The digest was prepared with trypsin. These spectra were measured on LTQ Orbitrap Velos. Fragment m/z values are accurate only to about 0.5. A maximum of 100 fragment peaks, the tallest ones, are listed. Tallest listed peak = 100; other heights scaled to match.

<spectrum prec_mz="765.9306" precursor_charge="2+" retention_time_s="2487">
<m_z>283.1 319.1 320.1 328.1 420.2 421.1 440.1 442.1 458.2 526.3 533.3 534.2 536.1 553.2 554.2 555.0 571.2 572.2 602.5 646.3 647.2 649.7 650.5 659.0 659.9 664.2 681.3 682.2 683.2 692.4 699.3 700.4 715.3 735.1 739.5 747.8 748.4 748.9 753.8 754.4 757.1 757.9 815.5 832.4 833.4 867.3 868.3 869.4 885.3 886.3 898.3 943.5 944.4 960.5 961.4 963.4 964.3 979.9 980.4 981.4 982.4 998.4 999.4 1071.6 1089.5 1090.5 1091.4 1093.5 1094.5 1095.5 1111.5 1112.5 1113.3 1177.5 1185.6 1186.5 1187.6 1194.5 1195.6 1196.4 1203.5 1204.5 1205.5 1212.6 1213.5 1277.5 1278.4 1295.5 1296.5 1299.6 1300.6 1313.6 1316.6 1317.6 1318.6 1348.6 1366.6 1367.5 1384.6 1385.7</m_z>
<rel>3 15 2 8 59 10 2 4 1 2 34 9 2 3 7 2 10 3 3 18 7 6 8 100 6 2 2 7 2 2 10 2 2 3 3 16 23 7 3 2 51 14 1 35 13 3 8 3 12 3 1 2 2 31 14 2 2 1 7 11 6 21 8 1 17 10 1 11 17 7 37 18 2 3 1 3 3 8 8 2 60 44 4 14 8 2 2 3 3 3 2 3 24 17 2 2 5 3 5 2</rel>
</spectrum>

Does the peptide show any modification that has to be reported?
Yes (oxidation on M7).

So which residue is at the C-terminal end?
Lysine, written K.

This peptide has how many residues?
The peptide has 14 residues.

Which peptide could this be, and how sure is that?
{"SNVPKVM[+15.9949]ILITDGK": 0.85, "something unlisted": 0.15}

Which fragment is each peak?
420.2: y4, 757.1: precursor-H2O^2, 1111.5: b10, 533.3: y5, 998.4: b9, 1112.5: b10+i, 646.3: y6, 1094.5: b10-NH3, 319.1: y3, 1212.6: b11, 885.3: b8, 981.4: b9-NH3, 1093.5: b10-H2O, 421.1: y4+i, 534.2: y5+i, 868.3: b8-NH3, 999.4: b9+i, 1194.5: b11-H2O, 980.4: b9-H2O, 1095.5: b10-NH3+i, 647.2: y6+i, 982.4: b9-NH3+i, 1366.6: b13-H2O, 1384.6: b13, 886.3: b8+i, 869.4: b8-NH3+i, 867.3: b8-H2O, 1299.6: a12, 283.1: b3-H2O, 1385.7: b13+i

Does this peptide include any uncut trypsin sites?
Cleavage was missed after K5, for a total of 1.

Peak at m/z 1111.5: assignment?
The peak at m/z 1111.5 is the ion b10, which here means the first 10 residues (SNVPKVMILI), charge 1+.